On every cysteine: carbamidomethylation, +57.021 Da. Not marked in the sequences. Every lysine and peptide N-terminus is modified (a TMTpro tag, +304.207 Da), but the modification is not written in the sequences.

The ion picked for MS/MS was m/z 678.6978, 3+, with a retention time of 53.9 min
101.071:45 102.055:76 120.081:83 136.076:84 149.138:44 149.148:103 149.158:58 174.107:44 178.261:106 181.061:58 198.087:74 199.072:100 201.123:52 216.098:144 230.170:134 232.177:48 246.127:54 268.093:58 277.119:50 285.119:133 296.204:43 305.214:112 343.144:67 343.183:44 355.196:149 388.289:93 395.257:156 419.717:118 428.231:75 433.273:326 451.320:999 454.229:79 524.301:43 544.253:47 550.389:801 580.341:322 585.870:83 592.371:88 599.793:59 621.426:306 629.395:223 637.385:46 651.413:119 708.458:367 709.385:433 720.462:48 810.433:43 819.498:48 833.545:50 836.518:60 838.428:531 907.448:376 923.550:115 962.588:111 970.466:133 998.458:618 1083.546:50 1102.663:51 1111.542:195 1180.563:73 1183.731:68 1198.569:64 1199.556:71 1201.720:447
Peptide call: QFEECISQSAVK [0.99]
Mods: only the fixed ones
Monoisotopic mass: 2033.0749 Da
Intensity explained: 62%
Backbone bonds with an ion: 11 of 11
Protein match: Mitofusin-2 (Mfn2, Q80U63)
Location: 344-355
Neutral mass: 2033.072 Da
Marked peaks: y1 +K at 451.320 | y2 +V at 550.389 | y3 +A at 621.426 | y4 +S at 708.458 | y5 +Q at 836.518 | y6 +S at 923.550 | b1 +Q at 433.273 | b2 +F at 580.341 | b3 +E at 709.385 | b4 +E at 838.428 | b5 +C at 998.458 | b6 +I at 1111.542 | b7 +S at 1198.569 | y5-17 at 819.498 | b7-18 at 1180.563 | a4 at 810.433 | a5 at 970.466 | a6 at 1083.546 | SQ-18 internal at 198.087 | IS internal at 201.123 | SQ internal at 216.098 | FE internal at 277.119 | imm(Q) at 101.071 | imm(E) at 102.055 | imm(F) at 120.081 | intact tag at 305.214

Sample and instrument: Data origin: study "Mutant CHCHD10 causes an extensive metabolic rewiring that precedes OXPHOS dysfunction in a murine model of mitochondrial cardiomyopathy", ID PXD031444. The biological material was derived from Mus musculus. Sample details: material: heart. The proteins underwent trypsin digestion. Fragment spectra were generated by HCD and measured on Orbitrap Fusion Lumos.